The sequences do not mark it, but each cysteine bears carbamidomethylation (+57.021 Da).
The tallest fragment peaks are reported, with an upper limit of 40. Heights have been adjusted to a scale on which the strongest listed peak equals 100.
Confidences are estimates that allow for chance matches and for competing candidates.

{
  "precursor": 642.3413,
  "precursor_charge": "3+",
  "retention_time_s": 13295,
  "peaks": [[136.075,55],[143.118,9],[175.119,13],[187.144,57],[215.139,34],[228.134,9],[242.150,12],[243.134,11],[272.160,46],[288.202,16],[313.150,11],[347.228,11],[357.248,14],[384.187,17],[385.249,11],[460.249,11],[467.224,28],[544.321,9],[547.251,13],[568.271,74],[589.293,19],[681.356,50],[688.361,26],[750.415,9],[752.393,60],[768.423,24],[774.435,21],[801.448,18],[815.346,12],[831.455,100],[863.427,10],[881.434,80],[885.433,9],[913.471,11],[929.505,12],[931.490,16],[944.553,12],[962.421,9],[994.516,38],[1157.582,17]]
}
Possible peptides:
1) TLGLPTNAYIEALTYT[+27.9949]R | 0.85
2) none of these | 0.15
PTMs: formylation on T16; Formula: C87H137N21O28; Explained intensity: 67%; Bonds covered: 10 of 16; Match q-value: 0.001; Measured neutral mass: 1924.002 Da; Residues the ladder does not order: T1-L2, L4-A8, Y15-T16
Fragment ions:
  175.119 y1
  467.224 y3
  568.271 y4
  681.356 y5
  752.393 y6
  881.434 y7
  994.516 y8
  1157.582 y9
  215.139 b2
  272.160 b3
  768.423 b8
  931.490 b9
  863.427 y7-H2O
  750.415 b8-H2O
  913.471 b9-H2O
  187.144 a2
  243.134 int IE
  313.150 int PTN
  384.187 int PTNA
  547.251 int PTNAY
  136.075 imm. Y

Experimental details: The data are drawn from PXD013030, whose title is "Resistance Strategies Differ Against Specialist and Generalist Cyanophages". Conditions of this sample: organism: Synechococcus; treatment: uninfected. Protein cleavage by trypsin. Acquired on Q Exactive with HCD.